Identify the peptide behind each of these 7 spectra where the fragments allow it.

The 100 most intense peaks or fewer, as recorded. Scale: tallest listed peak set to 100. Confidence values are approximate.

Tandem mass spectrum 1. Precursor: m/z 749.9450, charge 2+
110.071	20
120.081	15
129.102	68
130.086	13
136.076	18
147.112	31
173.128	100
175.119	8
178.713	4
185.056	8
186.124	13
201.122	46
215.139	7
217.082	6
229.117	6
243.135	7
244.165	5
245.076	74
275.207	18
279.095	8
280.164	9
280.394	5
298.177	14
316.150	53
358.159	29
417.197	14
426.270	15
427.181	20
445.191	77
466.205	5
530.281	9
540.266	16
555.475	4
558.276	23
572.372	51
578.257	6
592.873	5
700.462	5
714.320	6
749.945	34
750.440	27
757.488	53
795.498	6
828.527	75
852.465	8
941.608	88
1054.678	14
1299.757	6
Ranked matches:
* SLDEIIASK[Methyl]PGVKK: 80%
Neutral mass: 1497.875 Da
Peak annotations: 147.112 y1; 275.207 y2; 757.488 y7; 828.527 y8; 941.608 y9; 201.122 b2; 316.150 b3; 445.191 b4; 558.276 b5; 129.102 y1-H2O; 130.086 y1-NH3; 427.181 b4-H2O; 540.266 b5-H2O; 173.128 a2; 417.197 a4; 530.281 a5; 749.945 precursor^2+; 215.139 int(EI-CO); 217.082 int(DE-CO); 229.117 int(LD); 243.135 int(EI); 245.076 int(DE); 358.159 int(LDE); 750.440 precursor^2+ isotope

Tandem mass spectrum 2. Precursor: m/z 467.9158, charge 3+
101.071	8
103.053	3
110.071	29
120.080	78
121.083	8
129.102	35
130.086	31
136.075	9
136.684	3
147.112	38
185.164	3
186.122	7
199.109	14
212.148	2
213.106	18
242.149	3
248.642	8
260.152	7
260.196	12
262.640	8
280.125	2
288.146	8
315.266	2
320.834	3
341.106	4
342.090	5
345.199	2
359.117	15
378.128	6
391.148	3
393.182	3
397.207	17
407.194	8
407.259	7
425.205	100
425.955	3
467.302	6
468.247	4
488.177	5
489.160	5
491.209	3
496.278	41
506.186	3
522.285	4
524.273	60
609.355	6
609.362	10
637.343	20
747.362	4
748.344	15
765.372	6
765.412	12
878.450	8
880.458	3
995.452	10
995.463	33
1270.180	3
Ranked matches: no confident match
Neutral mass: 1400.726 Da

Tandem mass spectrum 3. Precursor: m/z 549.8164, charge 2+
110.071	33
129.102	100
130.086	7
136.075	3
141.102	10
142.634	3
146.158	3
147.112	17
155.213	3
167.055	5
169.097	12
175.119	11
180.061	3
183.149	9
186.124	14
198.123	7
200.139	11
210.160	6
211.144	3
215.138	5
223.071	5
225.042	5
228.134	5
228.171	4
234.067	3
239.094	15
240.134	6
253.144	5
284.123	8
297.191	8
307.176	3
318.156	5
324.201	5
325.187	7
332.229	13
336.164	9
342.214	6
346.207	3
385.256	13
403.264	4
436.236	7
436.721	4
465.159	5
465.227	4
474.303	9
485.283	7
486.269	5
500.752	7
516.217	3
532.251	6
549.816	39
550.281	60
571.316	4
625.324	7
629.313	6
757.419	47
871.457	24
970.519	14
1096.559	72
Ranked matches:
* KVNPADAAK[Carbamidomethyl]K: 90%
Neutral mass: 1097.618 Da
Peak annotations: 147.112 y1; 332.229 y2; 403.264 y3; 474.303 y4; 757.419 y7; 871.457 y8; 436.236 y8^2+; 970.519 y9; 228.171 b2; 342.214 b3; 625.324 b6; 129.102 y1-H2O; 130.086 y1-NH3; 385.256 y3-H2O; 571.316 y5-H2O; 210.160 b2-H2O; 211.144 b2-NH3; 324.201 b3-H2O; 325.187 b3-NH3; 549.816 precursor^2+; 284.123 int(PAD)

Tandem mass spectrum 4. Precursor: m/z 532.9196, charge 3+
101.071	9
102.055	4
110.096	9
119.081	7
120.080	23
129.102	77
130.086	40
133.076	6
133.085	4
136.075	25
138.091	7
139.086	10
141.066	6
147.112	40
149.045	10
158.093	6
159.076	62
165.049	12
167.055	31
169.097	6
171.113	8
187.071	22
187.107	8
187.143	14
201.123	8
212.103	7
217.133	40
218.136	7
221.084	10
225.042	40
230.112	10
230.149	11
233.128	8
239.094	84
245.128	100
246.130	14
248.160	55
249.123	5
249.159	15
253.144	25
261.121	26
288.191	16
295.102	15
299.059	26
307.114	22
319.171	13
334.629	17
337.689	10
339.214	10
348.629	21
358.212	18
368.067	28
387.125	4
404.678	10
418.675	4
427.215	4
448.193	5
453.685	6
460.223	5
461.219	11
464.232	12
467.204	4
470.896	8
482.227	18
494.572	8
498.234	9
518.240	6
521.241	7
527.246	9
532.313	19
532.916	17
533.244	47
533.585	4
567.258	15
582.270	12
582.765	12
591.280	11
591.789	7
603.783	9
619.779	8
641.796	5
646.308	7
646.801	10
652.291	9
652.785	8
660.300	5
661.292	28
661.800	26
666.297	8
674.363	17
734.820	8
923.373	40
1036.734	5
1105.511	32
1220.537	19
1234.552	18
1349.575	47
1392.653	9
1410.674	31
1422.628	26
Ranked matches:
* DATQIEINPLSETK plus a calcium ion in place of two protons (+37.947 Da), site not determined: 90%
Neutral mass: 1595.737 Da
Peak annotations: 147.112 y1; 248.160 y2; 464.232 y4; 674.363 y6; 337.689 y6^2+; 591.280 y10^2+; 1410.674 y12; 470.896 y12^3+; 494.572 y13^3+; 187.071 b2; 923.373 b8; 1220.537 b11; 1349.575 b12; 129.102 y1-H2O; 130.086 y1-NH3; 230.149 y2-H2O; 646.308 y11-H2O^2+; 646.801 y11-NH3^2+; 1392.653 y12-H2O; 159.076 a2; 527.246 precursor-NH3^3+; 532.916 precursor^3+; 427.215 int(PLSE); 101.071 immonium Q; 102.055 immonium E

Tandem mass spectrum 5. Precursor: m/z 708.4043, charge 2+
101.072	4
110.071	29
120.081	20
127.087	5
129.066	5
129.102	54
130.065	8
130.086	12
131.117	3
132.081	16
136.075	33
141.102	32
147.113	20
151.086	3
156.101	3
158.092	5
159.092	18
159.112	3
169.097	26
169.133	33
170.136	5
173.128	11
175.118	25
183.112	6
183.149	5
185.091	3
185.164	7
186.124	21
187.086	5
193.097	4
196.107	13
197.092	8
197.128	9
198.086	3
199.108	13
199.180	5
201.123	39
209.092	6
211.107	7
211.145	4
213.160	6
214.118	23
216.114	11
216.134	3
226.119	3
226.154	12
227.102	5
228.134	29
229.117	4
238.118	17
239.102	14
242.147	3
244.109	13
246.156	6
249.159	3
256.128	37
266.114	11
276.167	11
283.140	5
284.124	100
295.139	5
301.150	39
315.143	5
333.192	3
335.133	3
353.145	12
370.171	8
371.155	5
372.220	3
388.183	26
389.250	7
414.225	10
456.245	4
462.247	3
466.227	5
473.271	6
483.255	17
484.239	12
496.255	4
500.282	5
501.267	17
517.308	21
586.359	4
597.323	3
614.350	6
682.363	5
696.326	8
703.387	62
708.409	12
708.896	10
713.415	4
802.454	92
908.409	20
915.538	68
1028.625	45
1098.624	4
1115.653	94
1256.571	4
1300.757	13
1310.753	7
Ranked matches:
* DK[Carbamidomethyl]SLIVWQLTR: 70%
Neutral mass: 1414.794 Da
Peak annotations: 175.118 y1; 276.167 y2; 389.250 y3; 517.308 y4; 703.387 y5; 802.454 y6; 915.538 y7; 1028.625 y8; 1115.653 y9; 301.150 b2; 388.183 b3; 501.267 b4; 614.350 b5; 713.415 b6; 158.092 y1-NH3; 372.220 y3-NH3; 500.282 y4-NH3; 1098.624 y9-NH3; 283.140 b2-H2O; 284.124 b2-NH3; 370.171 b3-H2O; 371.155 b3-NH3; 483.255 b4-H2O; 484.239 b4-NH3; 597.323 b5-NH3; 473.271 a4; 586.359 a5; 173.128 int(SL-CO); 183.112 int(SL-H2O); 185.164 int(IV-CO); 201.123 int(SL); 213.160 int(IV); 315.143 int(WQ); 101.072 immonium Q; 159.092 immonium W

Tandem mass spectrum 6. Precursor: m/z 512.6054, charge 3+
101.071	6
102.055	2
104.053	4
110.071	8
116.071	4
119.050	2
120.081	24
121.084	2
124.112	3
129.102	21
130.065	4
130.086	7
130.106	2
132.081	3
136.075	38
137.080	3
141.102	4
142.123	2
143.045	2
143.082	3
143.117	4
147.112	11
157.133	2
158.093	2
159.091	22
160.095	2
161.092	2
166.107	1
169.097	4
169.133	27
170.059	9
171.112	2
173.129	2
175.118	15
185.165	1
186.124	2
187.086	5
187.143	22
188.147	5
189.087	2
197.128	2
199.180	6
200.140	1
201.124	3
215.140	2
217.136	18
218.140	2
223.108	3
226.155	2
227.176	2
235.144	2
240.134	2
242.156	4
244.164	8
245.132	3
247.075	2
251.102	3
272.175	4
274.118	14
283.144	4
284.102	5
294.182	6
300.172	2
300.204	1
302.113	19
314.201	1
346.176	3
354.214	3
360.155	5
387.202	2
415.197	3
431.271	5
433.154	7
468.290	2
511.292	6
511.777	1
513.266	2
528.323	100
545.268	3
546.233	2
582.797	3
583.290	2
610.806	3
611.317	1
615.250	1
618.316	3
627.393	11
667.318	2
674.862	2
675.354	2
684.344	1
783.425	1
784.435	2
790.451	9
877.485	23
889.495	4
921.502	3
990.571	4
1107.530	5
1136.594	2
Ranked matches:
* IMDWLSYVPAK[Carbamidomethyl]R: 90%
Neutral mass: 1534.794 Da
Peak annotations: 175.118 y1; 431.271 y3; 528.323 y4; 627.393 y5; 314.201 y5^2+; 790.451 y6; 877.485 y7; 990.571 y8; 245.132 b2; 360.155 b3; 546.233 b4; 158.093 y1-NH3; 217.136 a2; 141.102 int(PA-CO); 169.097 int(PA); 169.133 int(VP-CO); 173.129 int(LS-CO); 197.128 int(VP); 201.124 int(LS); 223.108 int(SY-CO); 247.075 int(MD); 251.102 int(SY); 272.175 int(WL-CO); 274.118 int(DW-CO); 300.172 int(WL); 302.113 int(DW); 354.214 int(PAK[Carbamidomethyl]); 387.202 int(WLS); 415.197 int(DWL); 433.154 int(MDW); 104.053 immonium M; 136.075 immonium Y; 159.091 immonium W; 137.080 immonium Y isotope; 160.095 immonium W isotope; 218.140 a2 isotope

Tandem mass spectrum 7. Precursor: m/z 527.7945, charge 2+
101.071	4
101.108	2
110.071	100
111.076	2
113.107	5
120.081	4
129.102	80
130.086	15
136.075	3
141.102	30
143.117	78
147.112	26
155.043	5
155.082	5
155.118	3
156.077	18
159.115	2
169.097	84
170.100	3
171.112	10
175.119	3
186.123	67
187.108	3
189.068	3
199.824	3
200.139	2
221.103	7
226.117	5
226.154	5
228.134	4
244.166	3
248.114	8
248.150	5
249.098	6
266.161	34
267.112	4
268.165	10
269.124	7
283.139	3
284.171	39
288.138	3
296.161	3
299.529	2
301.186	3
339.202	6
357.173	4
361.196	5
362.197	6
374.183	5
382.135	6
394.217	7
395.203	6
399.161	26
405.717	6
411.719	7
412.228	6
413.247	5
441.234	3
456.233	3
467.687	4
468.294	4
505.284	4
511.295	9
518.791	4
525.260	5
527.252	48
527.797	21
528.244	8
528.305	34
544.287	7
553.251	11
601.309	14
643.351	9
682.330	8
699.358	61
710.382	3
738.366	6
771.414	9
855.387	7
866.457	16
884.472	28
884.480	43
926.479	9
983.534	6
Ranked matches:
* AVK[Carbamidomethyl]GMVQHK: 75%
Neutral mass: 1053.574 Da
Peak annotations: 147.112 y1; 284.171 y2; 412.228 y3; 511.295 y4; 699.358 y6; 884.480 y7; 983.534 y8; 171.112 b2; 413.247 b4; 544.287 b5; 643.351 b6; 771.414 b7; 129.102 y1-H2O; 130.086 y1-NH3; 266.161 y2-H2O; 394.217 y3-H2O; 395.203 y3-NH3; 682.330 y6-NH3; 339.202 b3-NH3; 143.117 a2; 518.791 precursor-H2O^2+; 189.068 int(GM); 200.139 int(VQ-CO); 228.134 int(VQ); 288.138 int(GMV); 374.183 int(K[Carbamidomethyl]GM); 101.071 immonium Q; 101.108 immonium K; 110.071 immonium H; 111.076 immonium H isotope

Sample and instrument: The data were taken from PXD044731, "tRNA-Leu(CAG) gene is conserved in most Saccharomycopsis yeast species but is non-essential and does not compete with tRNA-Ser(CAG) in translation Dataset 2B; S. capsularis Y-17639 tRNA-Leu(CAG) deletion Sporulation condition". Origin (species): Saccharomycopsis capsularis. The study asks whether the conserved tRNA-Leu(CAG) gene in Saccharomycopsis yeasts, which translate CUG as serine, contributes to translation, particularly during sporulation. This dataset covers a tRNA-Leu(CAG) deletion strain of S. capsularis grown under sporulation conditions, analysed by shotgun proteomics to check how CUG codons are translated. The proteins were cleaved with trypsin. Instrument: Q Exactive. Fragment peaks have been charge-reduced to 1+ wherever their charge could be determined.